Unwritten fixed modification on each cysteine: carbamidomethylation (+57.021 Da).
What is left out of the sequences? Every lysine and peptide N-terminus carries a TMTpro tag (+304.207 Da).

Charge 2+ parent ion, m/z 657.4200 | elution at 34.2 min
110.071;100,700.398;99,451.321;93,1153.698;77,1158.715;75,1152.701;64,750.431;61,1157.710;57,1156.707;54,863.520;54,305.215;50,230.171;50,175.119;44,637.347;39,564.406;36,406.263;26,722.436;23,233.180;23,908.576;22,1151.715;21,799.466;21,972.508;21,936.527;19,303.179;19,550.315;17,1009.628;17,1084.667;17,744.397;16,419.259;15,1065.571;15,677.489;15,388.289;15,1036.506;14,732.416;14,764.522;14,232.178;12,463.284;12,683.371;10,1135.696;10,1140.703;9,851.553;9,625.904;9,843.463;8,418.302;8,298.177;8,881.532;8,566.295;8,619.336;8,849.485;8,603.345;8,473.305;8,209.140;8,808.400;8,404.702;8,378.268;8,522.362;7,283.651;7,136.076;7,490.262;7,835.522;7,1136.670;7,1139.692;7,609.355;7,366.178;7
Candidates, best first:
  TGSSLLK - 0.99
PTMs: only the fixed ones
Chemical formula: C46[13C]14H106N10[15N]4O17
Monoisotopic mass: 1312.8211 Da
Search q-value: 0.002
Source protein: WD repeat and HMG-box DNA-binding protein 1 (WDHD1, O75717)
Protein positions: 391-397
Species: Homo sapiens
Precursor neutral mass: 1312.825 Da
Fragment assignments:
451.321	y1
564.406	y2
677.489	y3
764.522	y4
851.553	y5
908.576	y6
406.263	b1
463.284	b2
550.315	b3
637.347	b4
750.431	b5
863.520	b6
619.336	b4-H2O
732.416	b5-H2O
378.268	a1
609.355	a4
722.436	a5
835.522	a6
305.215	whole tag
Further peaks fit a co-eluting peptide: NM[Oxidation]QNVEHVPLSLDR, charge 3, m/z 658.02; its peaks: y1 175.119, y4 490.262, b2 566.295, y5 603.345, y6 700.398, y7 799.466, b4 808.400, y8 936.527, b6 1036.506, y9 1065.571

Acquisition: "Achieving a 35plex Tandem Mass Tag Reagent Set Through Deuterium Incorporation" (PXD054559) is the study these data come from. Source species: Homo sapiens. The sample: material: cells. Proteolysis was carried out with trypsin. The spectra were recorded with HCD fragmentation.